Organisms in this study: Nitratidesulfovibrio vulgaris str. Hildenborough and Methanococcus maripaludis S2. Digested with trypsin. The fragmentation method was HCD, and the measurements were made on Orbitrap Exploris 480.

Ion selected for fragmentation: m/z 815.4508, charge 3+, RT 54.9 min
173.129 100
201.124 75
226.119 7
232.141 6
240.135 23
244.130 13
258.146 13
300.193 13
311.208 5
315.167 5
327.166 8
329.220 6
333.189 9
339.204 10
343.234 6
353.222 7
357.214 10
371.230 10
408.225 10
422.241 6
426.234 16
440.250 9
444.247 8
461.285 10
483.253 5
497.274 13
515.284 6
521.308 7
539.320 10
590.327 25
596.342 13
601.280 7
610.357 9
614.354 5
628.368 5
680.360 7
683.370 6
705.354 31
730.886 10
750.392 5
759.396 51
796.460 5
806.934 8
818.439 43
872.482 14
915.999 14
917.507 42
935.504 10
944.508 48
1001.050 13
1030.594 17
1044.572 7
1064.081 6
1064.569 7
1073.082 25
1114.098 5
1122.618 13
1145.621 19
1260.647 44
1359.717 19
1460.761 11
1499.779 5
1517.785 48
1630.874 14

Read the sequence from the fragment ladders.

For the precursor at m/z 815.4508 in charge state 3+, the neutral mass is 2443.331 Da.

y ladder, starting at 19.018 for water plus a proton, read from the C-terminus:
y2 232.141: +213.123 = a gap consistent with G + R, or N + V
y3 333.189: +101.048 = T
y4 461.285: +128.096 = K
y5 590.327: +129.042 = E
y6 705.354: +115.027 = D
y7 818.439: +113.085 = L/I
y8 917.507: +99.068 = V
y9 1030.594: +113.087 = L/I
y10 1145.621: +115.027 = D
y11 1260.647: +115.026 = D
y12 1359.717: +99.070 = V
y13 1460.761: +101.044 = T
y14 1517.785: +57.024 = G
y15 1630.874: +113.089 = L/I
Step from the last y ion to MH+: 813.46 = an unassigned stretch

Take a proton (1.007) as the start and read the b series from the N-terminus:
b2 201.124: +200.117 = a gap consistent with L/I + S, or T + V
b3 300.193: +99.069 = V
b4 357.214: +57.021 = G
b5 444.247: +87.033 = S
b7 614.354: +170.107 = a gap consistent with A + V, or G + L/I

Between the cleavages of b 614.354 and y 1630.874, by the precursor mass: 200.12 = a gap consistent with L/I + S, or T + V

Combined: [200.117 Da]VGS[170.107 Da][200.12 Da]LGTVDDLVLDEKT[213.123 Da]. These steps give only the mass of each gap. Leu and Ile weigh the same, so both are written L.

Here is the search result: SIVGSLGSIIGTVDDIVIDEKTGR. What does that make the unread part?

Gap 200.117 -> SI (200.116)
Gap 170.107 -> LG (170.106)
Gap 200.12 -> SI (200.116)
Gap 213.123 -> GR (213.123)
The peptide's calculated mass is 2443.317 Da.

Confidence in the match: very high
Fragment matches:
| m/z | ion |
|---|---|
| 173.129 | a2 |
| 201.124 | b2 |
| 759.396 | y14^2+ |
| 1517.785 | y14 |
| 944.508 | y18^2+ |
| 1260.647 | y11 |
| 818.439 | y7 |
| 917.507 | y8 |
| 705.354 | y6 |
| 1073.082 | y21^2+ |
| 590.327 | y5 |
| 240.135 | int. EK-18 |
| 1145.621 | y10 |
| 1359.717 | y12 |
| 1030.594 | y9 |
| 426.234 | b5-18 |
| 1630.874 | y15 |
| 915.999 | y17^2+ |
| 872.482 | y16^2+ |
| 300.193 | b3 |
| 596.342 | b7-18 |
| 1122.618 | y22^2+ |
| 1001.050 | y19^2+ |
| 258.146 | int. EK |
| 244.130 | int. VGS |
| 1460.761 | y13 |
| 357.214 | b4 |
| 730.886 | y13^2+ |
| 371.230 | int. LGSI |
| 539.320 | b6-18 |
| 339.204 | b4-18 |
| 461.285 | y4 |
| 935.504 | y18-18^2+ |
| 333.189 | y3 |
| 806.934 | y15-18^2+ |
| 444.247 | b5 |
| 226.119 | int. VGS-18 |
| 1044.572 | y20^2+ |
| 1064.569 | y21-17^2+ |
| 680.360 | y12^2+ |
| 683.370 | b8-18 |
| 329.220 | a4 |
| 232.141 | y2 |
| 1064.081 | y21-18^2+ |
| 315.167 | int. GSLG |
| 750.392 | y14-18^2+ |
| 614.354 | b7 |
| 1114.098 | y22-17^2+ |
| 1499.779 | y14-18 |
| 796.460 | b9-18 |